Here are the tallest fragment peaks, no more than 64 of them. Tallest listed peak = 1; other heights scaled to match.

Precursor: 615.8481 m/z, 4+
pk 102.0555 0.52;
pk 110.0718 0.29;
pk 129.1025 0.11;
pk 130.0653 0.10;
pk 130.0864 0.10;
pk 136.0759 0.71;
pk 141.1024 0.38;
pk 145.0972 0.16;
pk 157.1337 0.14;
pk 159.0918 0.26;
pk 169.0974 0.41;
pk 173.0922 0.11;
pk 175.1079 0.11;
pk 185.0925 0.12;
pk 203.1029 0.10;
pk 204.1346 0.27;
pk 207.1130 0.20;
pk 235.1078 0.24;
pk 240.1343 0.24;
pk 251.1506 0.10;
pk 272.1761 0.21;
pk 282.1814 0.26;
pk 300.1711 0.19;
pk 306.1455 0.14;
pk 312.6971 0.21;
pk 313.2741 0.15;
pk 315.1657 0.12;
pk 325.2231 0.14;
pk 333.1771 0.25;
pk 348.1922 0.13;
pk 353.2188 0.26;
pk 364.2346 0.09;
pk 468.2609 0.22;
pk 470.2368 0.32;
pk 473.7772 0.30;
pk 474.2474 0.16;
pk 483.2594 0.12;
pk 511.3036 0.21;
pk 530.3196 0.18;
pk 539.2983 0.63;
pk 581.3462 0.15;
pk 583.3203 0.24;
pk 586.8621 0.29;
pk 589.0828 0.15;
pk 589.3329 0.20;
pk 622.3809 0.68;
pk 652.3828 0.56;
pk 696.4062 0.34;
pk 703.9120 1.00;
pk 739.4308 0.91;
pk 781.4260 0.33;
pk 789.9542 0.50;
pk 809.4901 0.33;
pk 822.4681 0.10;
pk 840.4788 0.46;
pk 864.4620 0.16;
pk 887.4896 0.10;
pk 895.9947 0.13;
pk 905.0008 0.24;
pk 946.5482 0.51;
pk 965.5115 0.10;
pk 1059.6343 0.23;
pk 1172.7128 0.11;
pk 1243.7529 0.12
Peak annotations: {"y2 +GK": 204.1346, "y3 +E": 333.1771, "y4 +H": 470.2368, "y5 +L": 583.3203, "y6 +L": 696.4062, "y7 +L": 809.4901, "y8 +H": 946.5482, "y8 2+": 473.7772, "y9 +L": 1059.6343, "y9 2+": 530.3196, "y10 +L": 1172.7128, "y10 2+": 586.8621, "y11 +A": 1243.7529, "y11 2+": 622.3809, "y12 2+ +Y": 703.9120, "y13 2+ +A": 739.4308, "y14 2+ +T": 789.9542, "y15 2+ +T": 840.4788, "y16 2+ +E": 905.0008, "b2 +AP": 169.0974, "b3 +A": 240.1343, "b4 +L": 353.2188, "b5 +W": 539.2983, "b6 +I": 652.3828, "b7 +E": 781.4260, "y1-H2O": 129.1025, "y1-NH3": 130.0864, "y3-H2O": 315.1657, "y16-H2O 2+": 895.9947, "b8-H2O": 864.4620, "b9-H2O": 965.5115, "a2": 141.1024, "a4": 325.2231, "a5": 511.3036, "int. TA-CO": 145.0972, "int. TA": 173.0922, "int. TT-CO": 175.1079, "int. TT-H2O": 185.0925, "int. TT": 203.1029, "int. AY-CO": 207.1130, "int. AY": 235.1078, "int. LH": 251.1506, "int. LW-CO": 272.1761, "int. PAL": 282.1814, "int. LW": 300.1711, "int. AYA": 306.1455, "int. YAL": 348.1922, "int. LLH": 364.2346, "int. PALW": 468.2609, "int. PALWI": 581.3462, "immonium E": 102.0555, "immonium H": 110.0718, "immonium Y": 136.0759, "immonium W": 159.0918}
Candidate peptides:
#1 APALWIETTAYALLHLLLHEGK, 98%
Modified residues: none; Chemical formula: C117H182N28O30; Share of listed intensity explained: 92%; Observed mass: 2459.363 Da; Residues the ladder does not order: A1-P2, G21-K22

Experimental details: Derived from Homo sapiens. Recorded for this sample: material: blood plasma. Frag. method: HCD.